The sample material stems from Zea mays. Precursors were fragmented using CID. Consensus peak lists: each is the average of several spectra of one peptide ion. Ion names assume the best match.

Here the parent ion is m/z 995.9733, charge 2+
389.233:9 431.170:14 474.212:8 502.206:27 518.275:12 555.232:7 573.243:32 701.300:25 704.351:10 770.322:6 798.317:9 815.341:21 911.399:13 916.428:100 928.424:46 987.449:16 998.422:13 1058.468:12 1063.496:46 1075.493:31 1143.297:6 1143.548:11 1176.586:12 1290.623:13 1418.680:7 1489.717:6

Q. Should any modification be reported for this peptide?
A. No, there is none to report.

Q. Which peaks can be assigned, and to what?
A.
389.233	y3
431.170	b4
474.212	a5
502.206	b5
518.275	y4
555.232	b6-18
573.243	b6
701.300	b7
704.351	y5
770.322	int PDWELE
798.317	b8-17
815.341	b8
911.399	b9-17
916.428	y7
928.424	b9
987.449	precursor-17^2
1058.468	b10-17
1063.496	y8
1075.493	b10
1176.586	y9
1290.623	y10
1418.680	y11
1489.717	y12

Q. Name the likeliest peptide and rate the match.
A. SDVEAAQNLFPDWELEK
Confidence: firm

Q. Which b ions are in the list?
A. b4, b5, b6, b7, b8, b9 and b10.

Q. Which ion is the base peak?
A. Peak at m/z 916.428, assigned y7: the last 7 residues (PDWELEK), charge 1+.

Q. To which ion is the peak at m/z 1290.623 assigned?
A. For m/z 1290.623, the assignment is y10: the last 10 residues (NLFPDWELEK), charge 1+.